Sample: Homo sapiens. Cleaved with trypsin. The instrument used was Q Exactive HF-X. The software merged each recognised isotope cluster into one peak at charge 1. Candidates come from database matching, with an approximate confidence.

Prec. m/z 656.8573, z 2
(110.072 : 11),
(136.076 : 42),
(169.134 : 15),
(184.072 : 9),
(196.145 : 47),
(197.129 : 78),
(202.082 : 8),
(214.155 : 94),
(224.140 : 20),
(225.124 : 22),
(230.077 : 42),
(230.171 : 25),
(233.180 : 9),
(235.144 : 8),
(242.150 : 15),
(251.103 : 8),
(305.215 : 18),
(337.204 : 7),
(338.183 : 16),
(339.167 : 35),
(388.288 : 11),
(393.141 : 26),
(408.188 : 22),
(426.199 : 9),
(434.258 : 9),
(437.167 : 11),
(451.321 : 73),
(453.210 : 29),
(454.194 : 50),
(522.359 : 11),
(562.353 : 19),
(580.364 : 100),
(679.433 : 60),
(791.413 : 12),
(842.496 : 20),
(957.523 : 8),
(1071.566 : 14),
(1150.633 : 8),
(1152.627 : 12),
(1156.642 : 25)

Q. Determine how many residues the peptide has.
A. It contains 8 residues.

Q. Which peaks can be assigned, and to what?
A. y1 at 451.321, y2 at 580.364, y3 at 679.433, y4 at 842.496, y5 at 957.523, y6 at 1071.566, b2 at 242.150, y2-H2O at 562.353, b2-H2O at 224.140, b2-NH3 at 225.124, b3-H2O at 338.183, b3-NH3 at 339.167, b4-H2O at 453.210, b4-NH3 at 454.194, a2 at 214.155, int ND-CO at 202.082, int ND at 230.077, int NDY at 393.141, imm. Y at 136.076, cleaved tag at 305.215

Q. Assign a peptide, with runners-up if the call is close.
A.
1) QINDYVEK[+304.2071], probability 0.99

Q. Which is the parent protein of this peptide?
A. Alpha-1-antitrypsin (SERPINA1, P01009), residues 180 to 187.

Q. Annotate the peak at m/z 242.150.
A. That's b2 at m/z 242.150, in other words the first 2 residues (QI), charge 1+.

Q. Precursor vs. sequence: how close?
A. We calculate m/z 656.8570, so the error is +0.4 ppm.

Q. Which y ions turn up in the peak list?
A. y1, y2, y3, y4, y5 and y6.